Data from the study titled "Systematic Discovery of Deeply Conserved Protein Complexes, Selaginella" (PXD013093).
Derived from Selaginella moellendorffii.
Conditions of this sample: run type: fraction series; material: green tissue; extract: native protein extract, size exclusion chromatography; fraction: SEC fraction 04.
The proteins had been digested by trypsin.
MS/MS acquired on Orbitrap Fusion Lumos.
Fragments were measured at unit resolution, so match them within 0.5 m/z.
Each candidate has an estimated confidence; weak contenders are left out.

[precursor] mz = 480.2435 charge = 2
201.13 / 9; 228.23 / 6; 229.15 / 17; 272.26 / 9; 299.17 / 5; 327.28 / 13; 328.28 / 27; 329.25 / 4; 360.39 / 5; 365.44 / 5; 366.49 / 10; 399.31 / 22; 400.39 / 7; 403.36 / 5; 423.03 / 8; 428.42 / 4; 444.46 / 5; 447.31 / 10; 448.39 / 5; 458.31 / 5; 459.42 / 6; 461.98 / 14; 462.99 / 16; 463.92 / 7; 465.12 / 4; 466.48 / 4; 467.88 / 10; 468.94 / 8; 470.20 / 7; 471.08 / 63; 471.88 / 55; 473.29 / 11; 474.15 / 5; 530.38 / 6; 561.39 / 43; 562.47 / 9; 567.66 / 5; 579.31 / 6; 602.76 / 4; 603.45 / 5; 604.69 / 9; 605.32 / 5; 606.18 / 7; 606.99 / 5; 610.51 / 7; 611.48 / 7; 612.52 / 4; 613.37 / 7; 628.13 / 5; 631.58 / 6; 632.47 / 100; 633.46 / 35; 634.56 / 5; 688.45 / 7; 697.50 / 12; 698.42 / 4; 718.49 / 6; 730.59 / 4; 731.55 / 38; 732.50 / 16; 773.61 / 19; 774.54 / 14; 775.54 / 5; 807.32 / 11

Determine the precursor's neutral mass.
With 1.00728 as the proton mass, (m/z − 1.00728) × 2 = 958.472 Da.

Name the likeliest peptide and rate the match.
DLVAPDSSR (confidence 0.99)

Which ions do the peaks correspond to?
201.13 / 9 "a2"; 228.23 / 6 "?"; 229.15 / 17 "b2"; 272.26 / 9 "y5-H2O++"; 299.17 / 5 "?"; 327.28 / 13 "?"; 328.28 / 27 "b3"; 329.25 / 4 "?"; 360.39 / 5 "?"; 365.44 / 5 "?"; 366.49 / 10 "y7++"; 399.31 / 22 "b4"; 400.39 / 7 "b4 isotope"; 403.36 / 5 "?"; 423.03 / 8 "?"; 428.42 / 4 "?"; 444.46 / 5 "?"; 447.31 / 10 "y4-NH3"; 448.39 / 5 "?"; 458.31 / 5 "?"; 459.42 / 6 "?"; 461.98 / 14 "?"; 462.99 / 16 "?"; 463.92 / 7 "?"; 465.12 / 4 "?"; 466.48 / 4 "?"; 467.88 / 10 "?"; 468.94 / 8 "?"; 470.20 / 7 "?"; 471.08 / 63 "p-H2O++"; 471.88 / 55 "?"; 473.29 / 11 "?"; 474.15 / 5 "?"; 530.38 / 6 "?"; 561.39 / 43 "y5"; 562.47 / 9 "y5 isotope"; 567.66 / 5 "?"; 579.31 / 6 "?"; 602.76 / 4 "?"; 603.45 / 5 "?"; 604.69 / 9 "?"; 605.32 / 5 "?"; 606.18 / 7 "?"; 606.99 / 5 "?"; 610.51 / 7 "?"; 611.48 / 7 "?"; 612.52 / 4 "?"; 613.37 / 7 "?"; 628.13 / 5 "?"; 631.58 / 6 "?"; 632.47 / 100 "y6"; 633.46 / 35 "y6 isotope"; 634.56 / 5 "?"; 688.45 / 7 "?"; 697.50 / 12 "?"; 698.42 / 4 "?"; 718.49 / 6 "?"; 730.59 / 4 "?"; 731.55 / 38 "y7"; 732.50 / 16 "y7 isotope"; 773.61 / 19 "?"; 774.54 / 14 "?"; 775.54 / 5 "?"; 807.32 / 11 "?"

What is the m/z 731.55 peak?
m/z 731.55: y7, the last 7 residues (VAPDSSR), charge 1+.

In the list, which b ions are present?
b2, b3 and b4.